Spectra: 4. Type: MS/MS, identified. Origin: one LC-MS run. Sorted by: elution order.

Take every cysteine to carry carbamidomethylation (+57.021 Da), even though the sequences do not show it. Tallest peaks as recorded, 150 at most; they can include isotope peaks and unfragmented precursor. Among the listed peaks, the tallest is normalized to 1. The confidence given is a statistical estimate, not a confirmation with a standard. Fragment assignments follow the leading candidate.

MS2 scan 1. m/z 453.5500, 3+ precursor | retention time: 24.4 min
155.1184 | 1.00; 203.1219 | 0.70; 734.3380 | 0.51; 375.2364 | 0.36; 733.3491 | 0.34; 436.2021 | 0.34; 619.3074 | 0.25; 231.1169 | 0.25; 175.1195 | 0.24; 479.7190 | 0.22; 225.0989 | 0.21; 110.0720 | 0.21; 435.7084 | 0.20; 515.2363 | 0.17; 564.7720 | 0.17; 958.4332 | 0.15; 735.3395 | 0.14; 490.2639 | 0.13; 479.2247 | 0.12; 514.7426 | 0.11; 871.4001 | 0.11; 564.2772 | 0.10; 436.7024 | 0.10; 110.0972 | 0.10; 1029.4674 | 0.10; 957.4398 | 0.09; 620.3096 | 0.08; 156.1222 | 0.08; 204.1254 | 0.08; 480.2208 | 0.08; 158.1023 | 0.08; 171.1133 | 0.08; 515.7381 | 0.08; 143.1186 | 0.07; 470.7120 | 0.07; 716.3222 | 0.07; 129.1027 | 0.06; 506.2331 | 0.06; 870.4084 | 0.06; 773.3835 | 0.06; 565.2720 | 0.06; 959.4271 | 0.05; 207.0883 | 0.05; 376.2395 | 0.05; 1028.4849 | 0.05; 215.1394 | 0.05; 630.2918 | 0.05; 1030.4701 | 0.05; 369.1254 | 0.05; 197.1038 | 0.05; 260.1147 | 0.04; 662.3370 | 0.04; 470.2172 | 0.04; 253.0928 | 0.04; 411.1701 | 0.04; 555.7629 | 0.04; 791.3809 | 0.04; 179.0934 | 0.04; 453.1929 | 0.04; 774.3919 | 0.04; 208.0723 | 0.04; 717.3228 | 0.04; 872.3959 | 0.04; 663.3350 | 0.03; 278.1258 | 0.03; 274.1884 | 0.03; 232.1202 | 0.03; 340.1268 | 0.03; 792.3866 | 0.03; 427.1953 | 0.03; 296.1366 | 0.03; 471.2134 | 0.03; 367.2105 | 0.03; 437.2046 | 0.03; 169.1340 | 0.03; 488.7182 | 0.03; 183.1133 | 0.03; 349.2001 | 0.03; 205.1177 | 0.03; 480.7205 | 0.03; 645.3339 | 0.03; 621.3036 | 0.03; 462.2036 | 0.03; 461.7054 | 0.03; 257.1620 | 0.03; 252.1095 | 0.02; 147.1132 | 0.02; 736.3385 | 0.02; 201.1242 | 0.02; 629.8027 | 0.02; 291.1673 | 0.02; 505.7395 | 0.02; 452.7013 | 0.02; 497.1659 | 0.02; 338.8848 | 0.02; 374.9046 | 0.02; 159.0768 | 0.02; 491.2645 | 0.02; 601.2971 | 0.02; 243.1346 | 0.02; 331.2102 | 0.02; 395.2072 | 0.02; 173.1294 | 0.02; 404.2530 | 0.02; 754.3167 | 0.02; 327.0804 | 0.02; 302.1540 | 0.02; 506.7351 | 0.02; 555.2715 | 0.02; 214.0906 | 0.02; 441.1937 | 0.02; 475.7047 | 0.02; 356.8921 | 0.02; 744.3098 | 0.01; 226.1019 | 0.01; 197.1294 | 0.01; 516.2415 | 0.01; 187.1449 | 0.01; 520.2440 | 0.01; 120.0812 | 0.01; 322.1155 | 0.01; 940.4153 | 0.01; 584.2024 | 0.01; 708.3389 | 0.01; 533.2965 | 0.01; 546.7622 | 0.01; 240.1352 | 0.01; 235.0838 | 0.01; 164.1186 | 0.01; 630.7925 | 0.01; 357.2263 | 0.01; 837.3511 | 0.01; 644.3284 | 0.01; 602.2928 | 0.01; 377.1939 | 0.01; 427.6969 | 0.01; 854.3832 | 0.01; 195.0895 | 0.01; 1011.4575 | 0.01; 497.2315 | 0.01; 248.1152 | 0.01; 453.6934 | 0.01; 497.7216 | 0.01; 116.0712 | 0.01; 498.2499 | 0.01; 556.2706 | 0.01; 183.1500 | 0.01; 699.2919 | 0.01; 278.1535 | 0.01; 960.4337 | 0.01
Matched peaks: 175.1195: y1, 274.1884: y2, 375.2364: y3, 490.2639: y4, 619.3074: y5, 734.3380: y6, 871.4001: y7, 436.2021: y7²⁺, 958.4332: y8, 479.7190: y8²⁺, 1029.4674: y9, 515.2363: y9²⁺, 564.7720: y10²⁺, 630.2918: y11²⁺, 231.1169: b2, 257.1620: y2-NH3, 357.2263: y3-H2O, 601.2971: y5-H2O, 716.3222: y6-H2O, 427.1953: y7-H2O²⁺, 940.4153: y8-H2O, 470.7120: y8-H2O²⁺, 1011.4575: y9-H2O, 506.2331: y9-H2O²⁺, 555.7629: y10-H2O²⁺, 203.1219: a2, 143.1186: internal VA-CO, 159.0768: internal AS, 171.1133: internal VA, 173.1294: internal TV-CO, 183.1133: internal TV-H2O, 197.1038: internal SH-CO, 201.1242: internal TV, 207.0883: internal SH-H2O, 225.0989: internal SH, 253.0928: internal HN[Deamidated], 278.1258: internal ASH-H2O, 296.1366: internal ASH, 302.1540: internal MVA, 322.1155: internal SHN[Deamidated]-H2O, 340.1268: internal SHN[Deamidated], 395.2072: internal VASH, 497.1659: internal HN[Deamidated]ED, 110.0720: imm H, 204.1254: a2 isotope, 226.1019: internal SH isotope, 232.1202: b2 isotope, 376.2395: y3 isotope, 427.6969: y7-H2O²⁺ isotope, 436.7024: y7²⁺ isotope, 437.2046: y7²⁺ 2nd isotope, 471.2134: y8-H2O²⁺ isotope, 480.2208: y8²⁺ isotope, 480.7205: y8²⁺ 2nd isotope, 491.2645: y4 isotope, 506.7351: y9-H2O²⁺ isotope, 515.7381: y9²⁺ isotope, 516.2415: y9²⁺ 2nd isotope, 565.2720: y10²⁺ isotope, 620.3096: y5 isotope, 630.7925: y11²⁺ isotope, 717.3228: y6-H2O isotope, 735.3395: y6 isotope, 736.3385: y6 2nd isotope, 872.3959: y7 isotope, 1030.4701: y9 isotope
Peptide: VMVASHN[Deamidated]EDTVR
Certainty: very strong, 99%
Calculated mass: 1357.6296 Da
Error: -1.1 ppm
Protein: Proline dehydrogenase 1, mitochondrial (PRODH, O43272)

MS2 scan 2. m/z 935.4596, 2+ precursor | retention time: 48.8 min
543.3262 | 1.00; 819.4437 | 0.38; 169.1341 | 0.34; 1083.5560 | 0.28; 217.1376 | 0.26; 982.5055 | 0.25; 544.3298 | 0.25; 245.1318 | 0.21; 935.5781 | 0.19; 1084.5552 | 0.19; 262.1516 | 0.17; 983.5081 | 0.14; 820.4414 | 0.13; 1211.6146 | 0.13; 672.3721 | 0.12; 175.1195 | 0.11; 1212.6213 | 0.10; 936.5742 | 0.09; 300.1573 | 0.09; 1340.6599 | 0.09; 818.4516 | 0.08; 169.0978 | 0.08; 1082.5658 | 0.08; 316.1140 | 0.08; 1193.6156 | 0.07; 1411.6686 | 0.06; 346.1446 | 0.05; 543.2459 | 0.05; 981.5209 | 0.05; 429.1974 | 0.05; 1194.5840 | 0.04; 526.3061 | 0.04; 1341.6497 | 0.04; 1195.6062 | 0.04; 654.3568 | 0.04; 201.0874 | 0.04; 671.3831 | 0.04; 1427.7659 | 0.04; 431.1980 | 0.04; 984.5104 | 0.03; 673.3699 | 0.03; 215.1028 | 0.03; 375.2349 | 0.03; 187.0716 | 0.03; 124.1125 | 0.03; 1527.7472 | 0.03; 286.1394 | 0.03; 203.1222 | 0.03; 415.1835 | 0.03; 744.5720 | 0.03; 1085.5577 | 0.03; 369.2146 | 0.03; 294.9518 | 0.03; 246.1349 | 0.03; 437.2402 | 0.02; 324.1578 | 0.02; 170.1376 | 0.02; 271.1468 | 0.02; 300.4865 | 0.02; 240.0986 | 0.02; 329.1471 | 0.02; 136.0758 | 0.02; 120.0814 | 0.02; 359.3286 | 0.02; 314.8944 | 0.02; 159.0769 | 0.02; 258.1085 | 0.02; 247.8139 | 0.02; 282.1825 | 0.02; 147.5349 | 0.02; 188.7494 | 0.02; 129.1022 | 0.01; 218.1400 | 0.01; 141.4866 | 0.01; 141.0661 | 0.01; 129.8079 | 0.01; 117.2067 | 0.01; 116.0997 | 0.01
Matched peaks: 175.1195: y1, 262.1516: y2, 375.2349: y3, 543.3262: y5, 672.3721: y6, 819.4437: y7, 982.5055: y8, 1083.5560: y9, 1211.6146: y10, 1340.6599: y11, 1411.6686: y12, 245.1318: b2, 526.3061: y5-NH3, 654.3568: y6-H2O, 1193.6156: y10-H2O, 1194.5840: y10-NH3, 217.1376: a2, 159.0769: internal DA-CO, 169.0978: internal PA, 187.0716: internal DA, 201.0874: internal AE, 215.1028: internal VD, 240.0986: internal EQ-H2O, 258.1085: internal EQ, 282.1825: internal PAI, 286.1394: internal VDA, 316.1140: internal DAE, 329.1471: internal AEQ, 346.1446: internal MVD, 369.2146: internal PAIS, 415.1835: internal VDAE, 120.0814: imm F, 136.0758: imm Y, 218.1400: a2 isotope, 246.1349: b2 isotope, 544.3298: y5 isotope, 673.3699: y6 isotope, 820.4414: y7 isotope, 983.5081: y8 isotope, 984.5104: y8 2nd isotope, 1084.5552: y9 isotope, 1085.5577: y9 2nd isotope, 1212.6213: y10 isotope
Peptide: LMVDAEQTYFQ[Deamidated]PAISR
Certainty: very strong, 98%
Calculated mass: 1868.8979 Da
Error: +3.6 ppm
Protein: Proline dehydrogenase 1, mitochondrial (PRODH, O43272)

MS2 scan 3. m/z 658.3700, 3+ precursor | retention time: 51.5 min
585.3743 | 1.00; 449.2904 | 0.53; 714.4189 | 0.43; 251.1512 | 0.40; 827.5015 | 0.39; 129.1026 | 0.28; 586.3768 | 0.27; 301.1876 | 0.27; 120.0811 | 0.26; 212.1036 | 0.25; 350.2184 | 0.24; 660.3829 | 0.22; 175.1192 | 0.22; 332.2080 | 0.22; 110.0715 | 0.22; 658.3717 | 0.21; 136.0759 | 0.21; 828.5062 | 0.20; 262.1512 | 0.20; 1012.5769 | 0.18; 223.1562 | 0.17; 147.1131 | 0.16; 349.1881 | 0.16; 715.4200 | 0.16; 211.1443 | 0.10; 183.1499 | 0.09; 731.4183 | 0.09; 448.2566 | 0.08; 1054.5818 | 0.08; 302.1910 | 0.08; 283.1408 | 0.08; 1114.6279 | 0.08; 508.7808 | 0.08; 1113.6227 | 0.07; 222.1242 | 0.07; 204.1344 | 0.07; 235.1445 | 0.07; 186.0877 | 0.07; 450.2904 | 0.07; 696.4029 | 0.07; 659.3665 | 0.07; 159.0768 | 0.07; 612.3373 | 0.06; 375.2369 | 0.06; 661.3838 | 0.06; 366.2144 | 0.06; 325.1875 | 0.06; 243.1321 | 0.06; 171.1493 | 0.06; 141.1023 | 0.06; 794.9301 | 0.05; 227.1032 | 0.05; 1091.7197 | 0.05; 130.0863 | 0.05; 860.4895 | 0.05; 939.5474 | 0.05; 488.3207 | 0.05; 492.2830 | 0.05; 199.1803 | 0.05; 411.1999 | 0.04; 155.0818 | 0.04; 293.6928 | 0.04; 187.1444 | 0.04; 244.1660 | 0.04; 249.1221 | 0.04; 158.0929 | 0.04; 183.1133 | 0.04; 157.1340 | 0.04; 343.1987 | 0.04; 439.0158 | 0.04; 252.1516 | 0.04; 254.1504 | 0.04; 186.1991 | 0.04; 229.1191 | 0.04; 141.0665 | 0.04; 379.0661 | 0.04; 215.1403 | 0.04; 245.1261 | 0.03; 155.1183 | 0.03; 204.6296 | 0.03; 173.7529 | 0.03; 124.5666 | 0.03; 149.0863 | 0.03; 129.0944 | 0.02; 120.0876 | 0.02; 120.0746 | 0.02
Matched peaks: 175.1192: y1, 262.1512: y2, 375.2369: y3, 488.3207: y4, 585.3743: y5, 714.4189: y6, 827.5015: y7, 1012.5769: y9, 1113.6227: y10, 251.1512: b2, 350.2184: b3, 449.2904: b4, 660.3829: b6, 731.4183: b7, 366.2144: b7²⁺, 158.0929: y1-NH3, 245.1261: y2-NH3, 696.4029: y6-H2O, 612.3373: y11-H2O²⁺, 332.2080: b3-H2O, 223.1562: a2, 141.0665: internal TG-H2O, 159.0768: internal TG, 183.1499: internal PL-CO, 186.0877: internal NA, 211.1443: internal PL, 212.1036: internal PN, 215.1403: internal LE-CO, 227.1032: internal EP, 243.1321: internal LE, 283.1408: internal PNA, 411.1999: internal PNAQ, 110.0715: imm H, 252.1516: b2 isotope, 450.2904: b4 isotope, 586.3768: y5 isotope, 661.3838: b6 isotope, 715.4200: y6 isotope, 828.5062: y7 isotope, 1114.6279: y10 isotope
Peptide: HLVVPNAQTGQLEPLLSR isolated at M+1
Certainty: strong, 85%
Alternatives: anything else (very weak, 15%)
Calculated mass: 1971.0902 Da
Protein: Proline dehydrogenase 1, mitochondrial (PRODH, O43272)

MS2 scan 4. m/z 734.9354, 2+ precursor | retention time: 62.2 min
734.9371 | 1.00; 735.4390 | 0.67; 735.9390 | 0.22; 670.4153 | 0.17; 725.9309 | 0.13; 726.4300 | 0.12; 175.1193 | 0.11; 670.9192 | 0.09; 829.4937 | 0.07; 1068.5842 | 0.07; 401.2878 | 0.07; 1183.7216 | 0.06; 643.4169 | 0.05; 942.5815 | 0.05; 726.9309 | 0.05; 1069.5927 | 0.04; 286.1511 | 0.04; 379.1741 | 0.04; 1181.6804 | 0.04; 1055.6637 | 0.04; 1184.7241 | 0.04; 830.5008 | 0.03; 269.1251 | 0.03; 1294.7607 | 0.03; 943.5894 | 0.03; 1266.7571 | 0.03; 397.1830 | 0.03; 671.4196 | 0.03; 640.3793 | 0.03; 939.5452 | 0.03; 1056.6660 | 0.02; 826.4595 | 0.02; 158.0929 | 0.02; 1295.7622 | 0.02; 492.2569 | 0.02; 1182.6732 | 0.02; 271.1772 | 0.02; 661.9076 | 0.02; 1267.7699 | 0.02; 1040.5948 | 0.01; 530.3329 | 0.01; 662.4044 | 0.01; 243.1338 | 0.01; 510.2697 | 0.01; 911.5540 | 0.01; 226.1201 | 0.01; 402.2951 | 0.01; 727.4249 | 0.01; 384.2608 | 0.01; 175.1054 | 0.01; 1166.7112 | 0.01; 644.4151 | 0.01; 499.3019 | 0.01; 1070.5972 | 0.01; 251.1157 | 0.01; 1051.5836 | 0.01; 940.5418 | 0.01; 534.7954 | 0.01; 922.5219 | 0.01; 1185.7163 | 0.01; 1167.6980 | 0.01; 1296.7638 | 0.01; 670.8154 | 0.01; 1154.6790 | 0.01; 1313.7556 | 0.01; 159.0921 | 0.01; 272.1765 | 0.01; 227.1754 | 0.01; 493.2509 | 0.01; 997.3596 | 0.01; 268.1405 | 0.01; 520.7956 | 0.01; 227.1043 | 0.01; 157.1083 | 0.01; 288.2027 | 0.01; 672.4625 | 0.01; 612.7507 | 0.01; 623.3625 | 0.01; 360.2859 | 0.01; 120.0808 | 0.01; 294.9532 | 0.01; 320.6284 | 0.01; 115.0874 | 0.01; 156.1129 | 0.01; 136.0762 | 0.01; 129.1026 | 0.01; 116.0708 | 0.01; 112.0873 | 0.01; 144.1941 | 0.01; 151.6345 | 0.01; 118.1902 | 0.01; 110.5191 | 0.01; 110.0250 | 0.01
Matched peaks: 175.1193: y1, 288.2027: y2, 401.2878: y3, 530.3329: y4, 643.4169: y5, 829.4937: y6, 942.5815: y7, 1055.6637: y8, 1183.7216: y9, 670.4153: y10²⁺, 286.1511: b2, 640.3793: b5, 826.4595: b6, 939.5452: b7, 1068.5842: b8, 534.7954: b8²⁺, 1181.6804: b9, 1294.7607: b10, 157.1083: y1-H2O, 158.0929: y1-NH3, 271.1772: y2-NH3, 384.2608: y3-NH3, 661.9076: y10-NH3²⁺, 268.1405: b2-H2O, 269.1251: b2-NH3, 397.1830: b3-NH3, 510.2697: b4-NH3, 922.5219: b7-NH3, 911.5540: a7, 1040.5948: a8, 1266.7571: a10, 725.9309: precursor-H2O²⁺, 734.9371: precursor²⁺, 227.1754: internal LL, 243.1338: internal LE, 112.0873: imm R-NH3, 159.0921: imm W, 402.2951: y3 isotope, 644.4151: y5 isotope, 662.4044: y10-NH3²⁺ isotope, 670.9192: y10²⁺ isotope, 671.4196: y10²⁺ 2nd isotope, 726.4300: precursor-H2O²⁺ isotope, 726.9309: precursor-H2O²⁺ 2nd isotope, 735.4390: precursor²⁺ isotope, 735.9390: precursor²⁺ 2nd isotope, 830.5008: y6 isotope, 940.5418: b7 isotope, 943.5894: y7 isotope, 1056.6660: y8 isotope, 1069.5927: b8 isotope, 1070.5972: b8 2nd isotope, 1184.7241: y9 isotope, 1267.7699: a10 isotope, 1295.7622: b10 isotope, 1296.7638: b10 2nd isotope
Peptide: ERQLLWLELLR
Certainty: very strong, 99%
Calculated mass: 1467.8562 Da
Error: +0.0 ppm
Protein: Proline dehydrogenase 1, mitochondrial (PRODH, O43272)

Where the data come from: The sample analysed here came from Homo sapiens. enzyme=trypsin. Ions fragmented via HCD.